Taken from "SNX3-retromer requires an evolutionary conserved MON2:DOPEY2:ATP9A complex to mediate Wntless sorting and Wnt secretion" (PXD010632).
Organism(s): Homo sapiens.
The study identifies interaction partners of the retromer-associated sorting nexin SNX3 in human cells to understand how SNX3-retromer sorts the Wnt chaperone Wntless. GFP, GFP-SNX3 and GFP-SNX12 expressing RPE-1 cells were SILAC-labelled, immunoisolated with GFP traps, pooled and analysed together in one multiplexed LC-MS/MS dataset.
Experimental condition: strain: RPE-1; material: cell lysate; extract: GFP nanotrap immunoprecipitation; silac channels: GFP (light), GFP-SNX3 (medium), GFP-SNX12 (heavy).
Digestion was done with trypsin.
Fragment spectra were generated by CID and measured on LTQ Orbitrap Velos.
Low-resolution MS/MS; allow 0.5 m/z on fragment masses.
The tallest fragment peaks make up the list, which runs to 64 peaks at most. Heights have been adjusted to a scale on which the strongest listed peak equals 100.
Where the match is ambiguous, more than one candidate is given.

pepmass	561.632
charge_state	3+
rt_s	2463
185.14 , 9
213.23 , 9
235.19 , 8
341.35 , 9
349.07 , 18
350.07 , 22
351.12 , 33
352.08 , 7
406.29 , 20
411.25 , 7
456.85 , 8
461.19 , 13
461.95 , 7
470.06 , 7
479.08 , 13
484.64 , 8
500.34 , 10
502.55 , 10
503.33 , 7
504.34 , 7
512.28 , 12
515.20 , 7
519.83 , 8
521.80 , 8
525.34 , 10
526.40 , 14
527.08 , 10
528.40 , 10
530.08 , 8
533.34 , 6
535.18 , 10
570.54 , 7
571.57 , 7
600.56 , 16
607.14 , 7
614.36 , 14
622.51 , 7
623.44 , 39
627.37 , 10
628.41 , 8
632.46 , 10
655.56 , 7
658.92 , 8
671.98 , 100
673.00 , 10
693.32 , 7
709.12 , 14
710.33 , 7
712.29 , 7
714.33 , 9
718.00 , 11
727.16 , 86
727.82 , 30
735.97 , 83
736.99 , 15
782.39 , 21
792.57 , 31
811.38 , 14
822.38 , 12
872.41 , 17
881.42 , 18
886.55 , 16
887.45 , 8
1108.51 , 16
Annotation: 411.25 [y3+ +ETR[Label:13C(6)]] | 512.28 [y4+ +T] | 627.37 [y5+ +D] | 714.33 [y6+ +S] | 811.38 [y7+ +P] | 406.29 [y7++] | 456.85 [y8++ +T] | 1108.51 [y10+ +PV] | 623.44 [y11++ +H] | 671.98 [y12++ +P] | 735.97 [y13++ +Q] | 792.57 [y14++ +L] | 213.23 [b2+ +VL] | 872.41 [b8+] | 614.36 [y11-H2O++] | 519.83 [b10-H2O++] | 185.14 [a2+]
Candidate sequences:
- VLQPHPVTPSDTETR[Label:13C(6)] - almost certain, 99%
Molecular formula: C66[13C]6H117N21O25
Monoisotopic mass: 1681.8731 Da
Matched intensity: 40%
Backbone bonds with an ion: 11 of 14
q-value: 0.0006
Source protein: Gem-associated protein 4 (GEMIN4, P57678)
Taxon: Homo sapiens